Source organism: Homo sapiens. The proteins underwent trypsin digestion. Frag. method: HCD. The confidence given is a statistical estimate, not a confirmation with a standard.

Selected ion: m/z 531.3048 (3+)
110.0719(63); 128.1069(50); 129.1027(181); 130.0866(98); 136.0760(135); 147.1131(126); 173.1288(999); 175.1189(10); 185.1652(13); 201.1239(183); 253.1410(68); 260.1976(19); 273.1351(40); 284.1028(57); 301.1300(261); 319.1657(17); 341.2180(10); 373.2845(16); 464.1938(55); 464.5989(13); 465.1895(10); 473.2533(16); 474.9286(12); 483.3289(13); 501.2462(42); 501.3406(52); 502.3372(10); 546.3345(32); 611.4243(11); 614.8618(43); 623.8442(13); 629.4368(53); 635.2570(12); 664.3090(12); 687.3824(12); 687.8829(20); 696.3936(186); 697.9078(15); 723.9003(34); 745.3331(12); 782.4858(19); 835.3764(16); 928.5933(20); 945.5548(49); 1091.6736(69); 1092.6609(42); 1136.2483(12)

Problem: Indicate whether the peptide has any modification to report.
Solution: None to report.

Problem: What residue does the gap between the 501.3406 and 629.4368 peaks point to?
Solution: With a residue mass of 128.0950, lysine (K) matches the gap of 128.0962.

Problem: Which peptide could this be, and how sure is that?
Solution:
1. SIYHYGNKKQLLK - 99%

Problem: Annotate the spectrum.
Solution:
147.1131 y1
260.1976 y2
373.2845 y3
501.3406 y4
629.4368 y5
928.5933 y8
546.3345 y9++
614.8618 y10++
696.3936 y11++
464.5989 y11+++
201.1239 b2
501.2462 b4
664.3090 b5
835.3764 b7
129.1027 y1-H2O
130.0866 y1-NH3
483.3289 y4-H2O
687.8829 y11-NH3++
173.1288 a2
473.2533 a4
273.1351 YH-CO internal
301.1300 YH internal
464.1938 YHY internal
110.0719 immonium H
136.0760 immonium Y